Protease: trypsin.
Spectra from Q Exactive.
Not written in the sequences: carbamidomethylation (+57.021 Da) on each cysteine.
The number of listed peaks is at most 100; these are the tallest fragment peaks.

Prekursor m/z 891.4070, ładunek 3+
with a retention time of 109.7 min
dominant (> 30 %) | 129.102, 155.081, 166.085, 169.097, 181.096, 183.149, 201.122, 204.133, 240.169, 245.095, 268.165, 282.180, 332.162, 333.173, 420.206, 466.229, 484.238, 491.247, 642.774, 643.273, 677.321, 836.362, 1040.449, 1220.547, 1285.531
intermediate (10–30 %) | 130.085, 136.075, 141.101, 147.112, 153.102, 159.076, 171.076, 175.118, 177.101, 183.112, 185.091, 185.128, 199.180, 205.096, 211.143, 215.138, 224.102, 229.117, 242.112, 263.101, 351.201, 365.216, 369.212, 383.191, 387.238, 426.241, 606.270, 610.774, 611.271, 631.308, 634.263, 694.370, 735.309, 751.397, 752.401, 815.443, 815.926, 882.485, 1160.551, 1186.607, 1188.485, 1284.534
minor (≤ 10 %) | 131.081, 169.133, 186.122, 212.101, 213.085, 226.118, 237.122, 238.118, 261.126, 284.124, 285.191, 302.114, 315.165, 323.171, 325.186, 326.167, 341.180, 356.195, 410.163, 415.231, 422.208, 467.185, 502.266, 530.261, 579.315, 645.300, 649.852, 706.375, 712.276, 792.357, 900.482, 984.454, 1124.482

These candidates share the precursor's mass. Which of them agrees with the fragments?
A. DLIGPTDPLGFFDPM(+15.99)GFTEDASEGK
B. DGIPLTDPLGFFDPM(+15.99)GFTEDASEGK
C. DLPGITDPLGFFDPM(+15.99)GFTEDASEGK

C - DLPGITDPLGFFDPM(+15.99)GFTEDASEGK. b and y ions matched: 12 for A, 12 for B and 14 for C.

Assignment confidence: very likely, 95%
Assignments:
ion	m/z
y1	147.112
y2	204.133
y3	333.173
y4	420.206
y5	491.247
y6	606.270
y7	735.309
y8	836.362
y10	1040.449
y12	1284.534
y12++	642.774
b2	229.117
b3	326.167
b4	383.191
y1-H2O	129.102
y1-NH3	130.085
y2-H2O	186.122
y3-H2O	315.165
y5-H2O++	237.122
y12-CH4SO++	610.774
y12-NH3++	634.263
b6-H2O	579.315
a2	201.122
int. LPG	268.165
int. PM(+15.99)G	302.114
int. PGIT	369.212
int. PLGF	415.231
int. PGITD	484.238
int. PLGFFD	677.321
y12++ 13C	643.273
y12 13C	1285.531